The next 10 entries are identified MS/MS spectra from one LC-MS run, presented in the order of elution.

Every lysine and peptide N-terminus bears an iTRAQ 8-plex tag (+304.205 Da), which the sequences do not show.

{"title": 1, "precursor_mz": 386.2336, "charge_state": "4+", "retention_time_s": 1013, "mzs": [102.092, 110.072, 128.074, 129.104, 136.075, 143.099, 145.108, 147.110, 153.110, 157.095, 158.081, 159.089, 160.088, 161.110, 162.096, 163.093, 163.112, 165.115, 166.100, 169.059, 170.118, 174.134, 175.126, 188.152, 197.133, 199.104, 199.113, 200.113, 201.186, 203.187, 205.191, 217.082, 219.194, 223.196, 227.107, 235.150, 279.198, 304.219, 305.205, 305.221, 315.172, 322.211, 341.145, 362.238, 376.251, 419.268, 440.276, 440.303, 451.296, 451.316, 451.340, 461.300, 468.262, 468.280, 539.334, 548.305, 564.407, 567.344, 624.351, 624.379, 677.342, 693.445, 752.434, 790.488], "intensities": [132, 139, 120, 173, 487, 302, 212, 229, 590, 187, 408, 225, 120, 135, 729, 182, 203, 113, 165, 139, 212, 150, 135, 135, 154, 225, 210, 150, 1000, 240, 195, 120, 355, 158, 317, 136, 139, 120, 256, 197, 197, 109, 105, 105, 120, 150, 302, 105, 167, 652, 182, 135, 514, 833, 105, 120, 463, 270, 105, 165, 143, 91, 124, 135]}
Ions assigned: 451.316 y1, 564.407 y2, 693.445 y3, 790.488 y4, 468.280 b1, 567.344 b2, 624.379 b3, 752.434 b4, 440.276 a1, 539.334 a2, 136.075 Imm-Y
Best hit: YVGQPELK
How sure: firm, 99%
Mods: only the fixed ones | Share of listed intensity explained: 24% | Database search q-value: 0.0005

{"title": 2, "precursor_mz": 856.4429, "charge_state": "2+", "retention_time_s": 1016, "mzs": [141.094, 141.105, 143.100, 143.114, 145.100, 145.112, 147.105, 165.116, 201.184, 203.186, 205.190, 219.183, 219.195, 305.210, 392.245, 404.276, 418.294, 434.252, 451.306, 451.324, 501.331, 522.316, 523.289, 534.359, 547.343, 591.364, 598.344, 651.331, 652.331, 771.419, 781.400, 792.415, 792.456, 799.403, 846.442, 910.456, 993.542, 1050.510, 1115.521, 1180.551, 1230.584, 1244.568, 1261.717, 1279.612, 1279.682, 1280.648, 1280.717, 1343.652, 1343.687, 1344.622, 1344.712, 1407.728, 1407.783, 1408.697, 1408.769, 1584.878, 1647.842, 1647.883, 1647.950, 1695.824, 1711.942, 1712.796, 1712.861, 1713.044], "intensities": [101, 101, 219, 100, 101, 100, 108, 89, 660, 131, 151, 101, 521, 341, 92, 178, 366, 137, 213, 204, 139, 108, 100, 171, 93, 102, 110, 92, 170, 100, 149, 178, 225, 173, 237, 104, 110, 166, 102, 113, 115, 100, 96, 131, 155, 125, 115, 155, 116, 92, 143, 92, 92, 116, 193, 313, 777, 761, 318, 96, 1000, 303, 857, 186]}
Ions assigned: 451.324 y1, 598.344 y2, 418.294 b1, 781.400 b4, 910.456 b5, 534.359 y2-CH4SO, 591.364 y3-CH4SO, 1230.584 y8-CH4SO, 501.331 b2-CH4SO, 547.343 b2-H2O, 846.442 b5-CH4SO, 305.210 tag ion
Best hit: IM[+15.9949]SEEFGM[+15.9949]K
How sure: good, 90%
Mods: oxidation on M2 and oxidation on M8 | Share of listed intensity explained: 16% | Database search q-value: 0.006

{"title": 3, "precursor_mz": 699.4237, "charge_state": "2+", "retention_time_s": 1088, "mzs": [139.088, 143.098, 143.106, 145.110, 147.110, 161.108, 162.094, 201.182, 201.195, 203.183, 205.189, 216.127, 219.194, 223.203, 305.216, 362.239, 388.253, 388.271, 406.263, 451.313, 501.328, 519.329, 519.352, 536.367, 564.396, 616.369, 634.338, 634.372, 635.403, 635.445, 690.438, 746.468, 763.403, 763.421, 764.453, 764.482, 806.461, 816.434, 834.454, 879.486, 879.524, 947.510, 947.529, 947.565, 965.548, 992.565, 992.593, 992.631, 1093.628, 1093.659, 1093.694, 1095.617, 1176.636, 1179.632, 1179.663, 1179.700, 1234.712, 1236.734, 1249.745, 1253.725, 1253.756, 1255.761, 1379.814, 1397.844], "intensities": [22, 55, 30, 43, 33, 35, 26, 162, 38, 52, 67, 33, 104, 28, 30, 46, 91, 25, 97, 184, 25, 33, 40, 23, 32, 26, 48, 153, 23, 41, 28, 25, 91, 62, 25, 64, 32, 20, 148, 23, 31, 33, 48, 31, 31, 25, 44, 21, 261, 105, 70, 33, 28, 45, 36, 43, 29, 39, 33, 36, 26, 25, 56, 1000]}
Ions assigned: 451.313 y1, 564.396 y2, 635.445 y3, 764.482 y4, 879.524 y5, 992.593 y6, 406.263 b1, 519.352 b2, 634.372 b3, 763.421 b4, 834.454 b5, 947.529 b6, 746.468 y4-H2O, 501.328 b2-H2O, 616.369 b3-H2O, 816.434 b5-H2O, 806.461 a5, 690.438 precursor-H2O++, 1397.844 precursor, 305.216 tag ion
Best hit: TLDEALK
How sure: firm, 99%
Mods: only the fixed ones | Share of listed intensity explained: 50% | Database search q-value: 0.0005

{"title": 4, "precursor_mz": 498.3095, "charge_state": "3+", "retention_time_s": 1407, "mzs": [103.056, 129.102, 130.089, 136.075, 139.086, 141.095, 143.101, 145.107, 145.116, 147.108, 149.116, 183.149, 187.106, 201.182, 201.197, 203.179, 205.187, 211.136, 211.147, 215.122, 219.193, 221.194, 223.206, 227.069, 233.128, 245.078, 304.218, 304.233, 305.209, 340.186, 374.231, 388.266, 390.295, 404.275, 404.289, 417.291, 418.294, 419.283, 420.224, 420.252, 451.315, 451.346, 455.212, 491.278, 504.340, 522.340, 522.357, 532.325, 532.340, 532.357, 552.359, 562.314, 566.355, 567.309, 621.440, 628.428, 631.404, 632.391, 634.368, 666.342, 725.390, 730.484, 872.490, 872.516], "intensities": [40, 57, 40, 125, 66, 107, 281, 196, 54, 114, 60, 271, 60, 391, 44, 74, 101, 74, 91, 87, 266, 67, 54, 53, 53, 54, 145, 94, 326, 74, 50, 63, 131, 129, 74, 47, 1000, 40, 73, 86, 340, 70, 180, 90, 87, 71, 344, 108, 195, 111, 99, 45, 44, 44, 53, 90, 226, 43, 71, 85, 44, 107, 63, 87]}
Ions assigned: 451.315 y1, 522.357 y2, 621.440 y3, 418.294 b1, 628.428 b3, 872.516 b5, 504.340 y2-H2O, 390.295 a1, 340.186 int PIE, 455.212 int PIED, 305.209 tag ion
Best hit: IPIEDVAK
How sure: firm, 99%
Mods: only the fixed ones | Share of listed intensity explained: 34% | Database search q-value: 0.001

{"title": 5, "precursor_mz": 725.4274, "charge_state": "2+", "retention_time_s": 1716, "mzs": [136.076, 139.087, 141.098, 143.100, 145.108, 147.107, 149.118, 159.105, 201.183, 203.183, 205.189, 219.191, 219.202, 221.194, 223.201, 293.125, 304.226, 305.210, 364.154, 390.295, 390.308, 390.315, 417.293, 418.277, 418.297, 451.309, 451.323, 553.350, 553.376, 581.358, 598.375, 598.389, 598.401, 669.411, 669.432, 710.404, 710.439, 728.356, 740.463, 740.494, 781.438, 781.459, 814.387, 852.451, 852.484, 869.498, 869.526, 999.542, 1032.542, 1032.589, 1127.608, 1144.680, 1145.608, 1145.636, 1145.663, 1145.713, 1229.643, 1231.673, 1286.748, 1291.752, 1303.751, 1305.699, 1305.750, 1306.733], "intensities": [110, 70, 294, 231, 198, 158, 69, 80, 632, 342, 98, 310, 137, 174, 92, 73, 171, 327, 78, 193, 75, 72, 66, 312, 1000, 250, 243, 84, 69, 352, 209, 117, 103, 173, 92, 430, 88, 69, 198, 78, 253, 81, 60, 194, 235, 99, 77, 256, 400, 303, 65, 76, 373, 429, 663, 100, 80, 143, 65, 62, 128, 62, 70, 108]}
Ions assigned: 451.323 y1, 598.389 y2, 669.432 y3, 740.463 y4, 869.498 y5, 1032.589 y6, 418.297 b1, 581.358 b2, 710.404 b3, 781.438 b4, 852.484 b5, 999.542 b6, 390.308 a1, 553.376 a2, 364.154 int YEA, 136.076 Imm-Y, 305.210 tag ion
Best hit: IYEAAFK
How sure: firm, 99%
Mods: only the fixed ones | Share of listed intensity explained: 34% | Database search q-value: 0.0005

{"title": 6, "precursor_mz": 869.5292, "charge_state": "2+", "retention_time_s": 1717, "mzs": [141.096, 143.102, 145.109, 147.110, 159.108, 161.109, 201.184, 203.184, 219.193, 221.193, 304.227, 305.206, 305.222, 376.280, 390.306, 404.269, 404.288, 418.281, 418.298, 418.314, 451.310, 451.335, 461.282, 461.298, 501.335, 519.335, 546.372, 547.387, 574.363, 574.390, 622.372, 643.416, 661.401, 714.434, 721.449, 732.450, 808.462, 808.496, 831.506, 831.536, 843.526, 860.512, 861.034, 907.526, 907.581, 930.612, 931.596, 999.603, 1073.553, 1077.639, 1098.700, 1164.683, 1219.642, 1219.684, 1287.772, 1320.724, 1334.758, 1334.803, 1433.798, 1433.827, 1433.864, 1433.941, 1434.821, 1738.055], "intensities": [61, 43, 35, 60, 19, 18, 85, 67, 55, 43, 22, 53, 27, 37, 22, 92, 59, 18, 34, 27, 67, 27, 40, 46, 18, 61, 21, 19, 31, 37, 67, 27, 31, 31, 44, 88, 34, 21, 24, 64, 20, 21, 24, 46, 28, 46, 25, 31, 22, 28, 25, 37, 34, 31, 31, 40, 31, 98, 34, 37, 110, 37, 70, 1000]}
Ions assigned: 451.310 y1, 622.372 y3, 721.449 y4, 808.496 y5, 907.526 y6, 1077.639 y8, 1164.683 y9, 1334.803 y11, 404.288 b1, 461.298 b2, 574.390 b3, 661.401 b4, 732.450 b5, 831.536 b6, 930.612 b7, 1287.772 b11, 643.416 b4-H2O, 714.434 b5-H2O, 999.603 b8-H2O, 1098.700 b9-H2O, 376.280 a1, 546.372 a3, 860.512 precursor-H2O++, 861.034 precursor-NH3++, 1738.055 precursor, 305.206 tag ion
Best hit: VGLSAVVSVGNK
How sure: firm, 99%
Mods: only the fixed ones | Share of listed intensity explained: 58% | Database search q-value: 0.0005

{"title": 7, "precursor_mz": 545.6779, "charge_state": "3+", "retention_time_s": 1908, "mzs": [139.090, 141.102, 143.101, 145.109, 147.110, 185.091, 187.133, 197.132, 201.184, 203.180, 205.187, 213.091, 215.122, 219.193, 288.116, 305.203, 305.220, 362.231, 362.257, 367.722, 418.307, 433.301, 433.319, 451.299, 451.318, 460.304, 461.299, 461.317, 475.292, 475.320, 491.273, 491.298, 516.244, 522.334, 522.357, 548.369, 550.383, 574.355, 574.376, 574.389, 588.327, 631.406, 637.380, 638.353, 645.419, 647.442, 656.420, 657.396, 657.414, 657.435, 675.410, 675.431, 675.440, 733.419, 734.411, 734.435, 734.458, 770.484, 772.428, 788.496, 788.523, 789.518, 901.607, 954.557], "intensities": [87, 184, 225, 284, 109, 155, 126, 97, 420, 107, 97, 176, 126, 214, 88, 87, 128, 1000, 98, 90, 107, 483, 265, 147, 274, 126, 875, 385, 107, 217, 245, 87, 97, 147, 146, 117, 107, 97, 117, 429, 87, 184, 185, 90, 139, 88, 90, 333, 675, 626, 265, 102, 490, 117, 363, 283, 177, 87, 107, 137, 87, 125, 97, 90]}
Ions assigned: 451.318 y1, 522.357 y2, 637.380 y3, 734.435 y4, 367.722 y4++, 362.231 b1, 461.299 b2, 574.389 b3, 675.431 b4, 788.523 b5, 901.607 b6, 522.334 y7-H2O++, 657.414 b4-H2O, 433.301 a2, 647.442 a4
Best hit: GVITILPDAK
How sure: firm, 99%
Mods: only the fixed ones | Share of listed intensity explained: 37% | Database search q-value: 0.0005

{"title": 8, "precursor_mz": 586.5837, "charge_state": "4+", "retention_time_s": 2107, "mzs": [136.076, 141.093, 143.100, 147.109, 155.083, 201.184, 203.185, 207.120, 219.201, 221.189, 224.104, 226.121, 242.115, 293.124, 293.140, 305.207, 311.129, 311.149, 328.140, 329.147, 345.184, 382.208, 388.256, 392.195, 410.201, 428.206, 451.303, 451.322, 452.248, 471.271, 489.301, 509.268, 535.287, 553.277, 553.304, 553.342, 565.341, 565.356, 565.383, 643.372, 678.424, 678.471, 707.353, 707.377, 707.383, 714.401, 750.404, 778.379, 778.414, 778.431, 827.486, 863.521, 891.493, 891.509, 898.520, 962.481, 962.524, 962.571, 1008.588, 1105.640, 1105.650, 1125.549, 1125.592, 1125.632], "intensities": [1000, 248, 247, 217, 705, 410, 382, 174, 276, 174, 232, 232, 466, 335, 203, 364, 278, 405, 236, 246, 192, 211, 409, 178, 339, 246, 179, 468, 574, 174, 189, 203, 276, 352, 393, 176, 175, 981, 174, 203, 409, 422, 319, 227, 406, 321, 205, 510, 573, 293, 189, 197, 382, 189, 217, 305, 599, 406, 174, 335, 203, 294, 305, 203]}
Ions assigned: 451.322 y1, 565.356 y2, 678.424 y3, 1008.588 y7, 1105.650 y8, 553.342 y8++, 452.248 b1, 553.304 b2, 707.377 b4, 778.414 b5, 891.493 b6, 962.524 b7, 1125.592 b8, 489.301 b2-CH4SO, 535.287 b2-H2O, 643.372 b4-CH4SO, 714.401 b5-CH4SO, 827.486 b6-CH4SO, 898.520 b7-CH4SO, 750.404 a5, 224.104 int PGS-H2O, 226.121 int PGA, 242.115 int PGS, 329.147 int PGSS, 136.076 Imm-Y
Best hit: M[+15.9949]TPGAIAYIPGSSVINK
How sure: firm, 99%
Mods: oxidation on M1 | Share of listed intensity explained: 45% | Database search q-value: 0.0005

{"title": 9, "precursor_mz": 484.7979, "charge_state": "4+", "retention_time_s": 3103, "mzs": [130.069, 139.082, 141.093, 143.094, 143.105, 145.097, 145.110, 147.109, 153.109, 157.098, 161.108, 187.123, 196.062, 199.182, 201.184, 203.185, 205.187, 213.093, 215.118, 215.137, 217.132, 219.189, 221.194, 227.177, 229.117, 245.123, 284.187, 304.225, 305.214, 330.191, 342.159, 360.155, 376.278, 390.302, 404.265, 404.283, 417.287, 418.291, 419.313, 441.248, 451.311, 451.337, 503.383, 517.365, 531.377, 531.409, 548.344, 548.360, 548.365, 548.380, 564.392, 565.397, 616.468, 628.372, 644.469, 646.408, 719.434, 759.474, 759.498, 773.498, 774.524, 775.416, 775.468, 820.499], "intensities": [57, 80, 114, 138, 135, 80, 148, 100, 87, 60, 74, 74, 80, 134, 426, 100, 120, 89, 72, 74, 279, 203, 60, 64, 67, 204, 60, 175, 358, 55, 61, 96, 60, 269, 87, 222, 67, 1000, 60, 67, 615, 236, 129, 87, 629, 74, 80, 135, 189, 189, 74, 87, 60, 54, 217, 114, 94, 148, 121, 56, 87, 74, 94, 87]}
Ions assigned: 451.311 y1, 548.365 y2, 719.434 y4, 820.499 y5, 418.291 b1, 531.377 b2, 644.469 b3, 759.498 b4, 390.302 a1, 503.383 a2, 616.468 a3, 360.155 int DPF, 305.214 tag ion
Best hit: ILIDPFLTGNPK
How sure: firm, 99%
Mods: only the fixed ones | Share of listed intensity explained: 41% | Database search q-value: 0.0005

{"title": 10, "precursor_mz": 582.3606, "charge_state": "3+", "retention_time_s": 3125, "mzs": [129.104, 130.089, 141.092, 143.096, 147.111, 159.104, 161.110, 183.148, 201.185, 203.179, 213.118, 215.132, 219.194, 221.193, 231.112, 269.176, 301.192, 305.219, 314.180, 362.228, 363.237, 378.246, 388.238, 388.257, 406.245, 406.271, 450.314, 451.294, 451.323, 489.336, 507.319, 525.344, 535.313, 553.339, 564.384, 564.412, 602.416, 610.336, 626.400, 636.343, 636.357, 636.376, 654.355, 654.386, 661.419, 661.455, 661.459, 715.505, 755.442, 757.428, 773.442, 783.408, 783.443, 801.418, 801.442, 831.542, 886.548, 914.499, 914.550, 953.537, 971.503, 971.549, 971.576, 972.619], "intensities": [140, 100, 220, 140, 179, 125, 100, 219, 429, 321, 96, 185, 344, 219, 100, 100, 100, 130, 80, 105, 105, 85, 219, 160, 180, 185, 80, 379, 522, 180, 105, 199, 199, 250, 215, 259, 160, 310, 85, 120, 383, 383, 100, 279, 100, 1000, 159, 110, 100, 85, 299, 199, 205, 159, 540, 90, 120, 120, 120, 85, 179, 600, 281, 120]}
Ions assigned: 451.323 y1, 564.412 y2, 661.455 y3, 831.542 y5, 406.271 b1, 553.339 b2, 654.386 b3, 801.442 b4, 914.550 b5, 971.549 b6, 661.419 y9-H2O++, 535.313 b2-H2O, 636.357 b3-H2O, 783.443 b4-H2O, 953.537 b6-H2O, 525.344 a2, 626.400 a3, 886.548 a5, 305.219 tag ion
Best hit: TFTFIGIPLK
How sure: firm, 99%
Mods: only the fixed ones | Share of listed intensity explained: 40% | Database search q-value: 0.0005

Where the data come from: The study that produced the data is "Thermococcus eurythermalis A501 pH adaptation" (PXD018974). The sample under study is from Thermococcus eurythermalis. The proteome of the piezophilic hyperthermophilic archaeon Thermococcus eurythermalis A501 was profiled to study cross-stress adaptation. This dataset covers pH adaptation: cells grown at low pH (pH 4) or high pH (pH 9), compared with optimal conditions (85°C, pH 7, 2.3% NaCl), with four replicate cultures per condition quantified by 8-plex iTRAQ. Cells lysed in urea/thiourea/CHAPS buffer, reduced, alkylated and acetone-precipitated; trypsin digest; 8-plex iTRAQ labelling; SCX fractionation into 20 fractions; nano-LC C18 reversed-phase, TripleTOF 5600, IDA positive mode. Sample details: strain: A501; material: cells; medium: Thermococcales rich medium; time: mid-exponential phase; mixed conditions: pH 4, pH 7 (control), pH 9; genome: CP008887-CP008888. Proteolysis was carried out with trypsin. Source instrument: TripleTOF 5600.